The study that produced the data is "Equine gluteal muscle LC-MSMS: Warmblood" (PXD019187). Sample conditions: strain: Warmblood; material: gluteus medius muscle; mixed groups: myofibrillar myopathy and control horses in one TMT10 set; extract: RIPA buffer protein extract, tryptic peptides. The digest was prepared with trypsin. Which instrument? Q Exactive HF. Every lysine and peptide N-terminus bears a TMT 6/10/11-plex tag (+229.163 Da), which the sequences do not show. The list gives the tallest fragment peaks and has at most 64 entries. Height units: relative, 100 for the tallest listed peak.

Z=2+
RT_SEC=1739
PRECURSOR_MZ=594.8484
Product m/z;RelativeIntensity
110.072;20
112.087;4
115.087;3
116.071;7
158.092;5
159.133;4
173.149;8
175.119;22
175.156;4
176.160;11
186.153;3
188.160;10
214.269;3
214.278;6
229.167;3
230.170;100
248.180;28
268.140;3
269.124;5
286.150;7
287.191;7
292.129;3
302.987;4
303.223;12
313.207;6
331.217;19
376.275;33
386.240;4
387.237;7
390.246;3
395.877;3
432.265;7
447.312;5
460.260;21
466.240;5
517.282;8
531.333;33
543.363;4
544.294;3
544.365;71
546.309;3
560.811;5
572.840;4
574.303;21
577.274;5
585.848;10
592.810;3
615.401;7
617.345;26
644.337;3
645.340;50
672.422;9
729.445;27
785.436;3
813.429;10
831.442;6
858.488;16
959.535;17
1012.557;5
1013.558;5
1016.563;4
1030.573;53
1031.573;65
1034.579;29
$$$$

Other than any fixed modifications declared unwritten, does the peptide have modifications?
No.

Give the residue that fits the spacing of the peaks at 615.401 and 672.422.
They sit 57.021 apart, and that matches glycine (G) (residue mass 57.021).

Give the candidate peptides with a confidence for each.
{"TEGGAPAK": "99%"}

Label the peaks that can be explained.
376.28  y1
447.31  y2
544.37  y3
615.40  y4
672.42  y5
729.45  y6
858.49  y7
331.22  b1
460.26  b2
517.28  b3
574.30  b4
645.34  b5
813.43  b7
303.22  a1
432.27  a2
546.31  a4
617.35  a5
785.44  a7
585.85  precursor-H2O²⁺
230.17  whole tag

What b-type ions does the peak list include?
b1, b2, b3, b4, b5 and b7.

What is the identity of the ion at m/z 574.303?
For m/z 574.303, the assignment is b4: the first 4 residues (TEGG), charge 1+.

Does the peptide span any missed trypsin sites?
None present.